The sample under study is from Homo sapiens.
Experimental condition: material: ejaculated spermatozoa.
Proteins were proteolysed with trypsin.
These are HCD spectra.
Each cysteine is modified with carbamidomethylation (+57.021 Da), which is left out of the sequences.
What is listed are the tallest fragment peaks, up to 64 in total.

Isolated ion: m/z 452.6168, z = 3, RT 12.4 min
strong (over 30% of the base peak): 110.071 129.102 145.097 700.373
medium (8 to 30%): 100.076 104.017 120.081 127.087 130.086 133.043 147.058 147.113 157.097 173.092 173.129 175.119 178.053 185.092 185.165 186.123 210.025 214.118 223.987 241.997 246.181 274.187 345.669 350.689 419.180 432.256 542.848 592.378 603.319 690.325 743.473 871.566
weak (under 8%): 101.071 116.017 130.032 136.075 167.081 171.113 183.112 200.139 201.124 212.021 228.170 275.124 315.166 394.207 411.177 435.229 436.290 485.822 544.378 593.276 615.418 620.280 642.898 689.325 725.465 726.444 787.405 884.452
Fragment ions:
y1 147.11
y2 246.18
y3^2 173.13
y5 544.38
y6 615.42
y7 743.47
y8 871.57
y8^2 436.29
y9^2 485.82
y10^2 542.85
y11^2 592.38
y12^2 642.90
b2 173.09
y1-H2O 129.10
y1-NH3 130.09
y2-H2O 228.17
y7-NH3 726.44
a2 145.10
internal TVN 315.17
imm Q 101.07
Top candidate: ATVNVKQAAKVVK (prob. 99%)
Modifications: none | Elemental formula: C60H110N18O17 | Precursor mass error: -0.8 ppm | Matched intensity: 39% | Bonds covered: 11 of 12 | Protein: IQ domain-containing protein N (IQCN, Q9H0B3) | Observed mass: 1354.829 Da | Order taken from the database: A9-K10